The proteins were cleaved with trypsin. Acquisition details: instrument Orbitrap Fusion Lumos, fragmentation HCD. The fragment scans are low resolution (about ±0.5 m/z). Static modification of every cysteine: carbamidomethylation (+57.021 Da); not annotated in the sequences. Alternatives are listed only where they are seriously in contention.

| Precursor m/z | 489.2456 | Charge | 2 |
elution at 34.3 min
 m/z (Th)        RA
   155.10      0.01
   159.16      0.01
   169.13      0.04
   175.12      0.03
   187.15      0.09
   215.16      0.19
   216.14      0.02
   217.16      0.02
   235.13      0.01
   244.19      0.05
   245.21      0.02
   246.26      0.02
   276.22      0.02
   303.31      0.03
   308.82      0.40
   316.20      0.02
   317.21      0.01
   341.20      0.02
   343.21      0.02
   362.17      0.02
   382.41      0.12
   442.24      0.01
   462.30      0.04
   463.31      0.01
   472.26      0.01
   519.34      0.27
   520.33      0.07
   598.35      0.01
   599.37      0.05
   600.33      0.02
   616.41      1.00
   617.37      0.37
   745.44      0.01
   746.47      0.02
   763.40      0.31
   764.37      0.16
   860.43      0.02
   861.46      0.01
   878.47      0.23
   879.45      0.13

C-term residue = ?
It is arginine (R).

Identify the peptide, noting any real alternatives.
VDFPGWTR
Probability: 0.99

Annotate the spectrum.
immonium W = 159.16, y1 = 175.12, a2 = 187.15, b2 = 215.16, y2 = 276.22, y5(2+) = 308.82, y6(2+) = 382.41, y3 = 462.30, y3+i = 463.31, y4 = 519.34, y4+i = 520.33, y5-NH3 = 599.37, y5-NH3+i = 600.33, y5 = 616.41, y5+i = 617.37, y6 = 763.40, y6+i = 764.37, y7 = 878.47, y7+i = 879.45

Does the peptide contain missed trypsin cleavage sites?
None present.